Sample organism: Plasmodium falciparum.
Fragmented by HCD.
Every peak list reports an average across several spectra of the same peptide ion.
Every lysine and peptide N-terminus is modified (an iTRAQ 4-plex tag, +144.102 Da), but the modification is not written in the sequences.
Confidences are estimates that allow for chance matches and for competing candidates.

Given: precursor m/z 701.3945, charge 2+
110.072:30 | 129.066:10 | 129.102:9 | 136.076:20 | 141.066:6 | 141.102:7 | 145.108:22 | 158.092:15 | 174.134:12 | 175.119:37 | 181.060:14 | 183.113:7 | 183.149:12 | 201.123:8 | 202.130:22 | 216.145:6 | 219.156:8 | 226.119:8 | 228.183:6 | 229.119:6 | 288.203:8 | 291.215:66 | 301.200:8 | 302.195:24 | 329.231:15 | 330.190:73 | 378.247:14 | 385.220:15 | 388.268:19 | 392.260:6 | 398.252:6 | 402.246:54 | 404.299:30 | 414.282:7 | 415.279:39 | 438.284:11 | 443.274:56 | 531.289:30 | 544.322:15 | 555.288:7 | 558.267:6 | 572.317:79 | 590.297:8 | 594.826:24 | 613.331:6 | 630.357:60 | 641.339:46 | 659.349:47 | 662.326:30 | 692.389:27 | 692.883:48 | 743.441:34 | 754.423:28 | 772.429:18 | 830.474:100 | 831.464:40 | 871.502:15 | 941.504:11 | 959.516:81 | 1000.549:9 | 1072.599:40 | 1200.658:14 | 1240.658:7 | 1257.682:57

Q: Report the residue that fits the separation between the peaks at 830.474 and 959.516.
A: A gap of 129.042 fits glutamate (E), residue mass 129.043.

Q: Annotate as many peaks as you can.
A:
830.474: y7
959.516: y8
572.317: b4
330.190: b2
630.357: y5
443.274: b3
402.246: y3
692.883: precursor-NH3++
659.349: b5
641.339: b5-H2O
1072.599: y9
831.464: y7 M+1
415.279: a3
175.119: y1
743.441: y6
531.289: y4
754.423: b6-H2O
692.389: precursor-H2O++
302.195: a2
202.130: b1
145.108: cleaved tag
772.429: b6
871.502: b7
544.322: a4
385.220: y3-NH3
158.092: y1-NH3
1200.658: y10
174.134: a1
941.504: y8-H2O
1000.549: b8
288.203: y2
201.123: internal SI
183.113: internal SI-H2O
555.288: b4-NH3
229.119: internal VE
613.331: y5-NH3

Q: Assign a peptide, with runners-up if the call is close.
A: GQLESIVENIR (99%)

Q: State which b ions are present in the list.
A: b1, b2, b3, b4, b5, b6, b7 and b8.

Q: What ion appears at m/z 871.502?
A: m/z 871.502 is labelled b7, which refers to the first 7 residues (GQLESIV), charge 1+.

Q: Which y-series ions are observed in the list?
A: y1, y2, y3, y4, y5, y6, y7, y8, y9 and y10.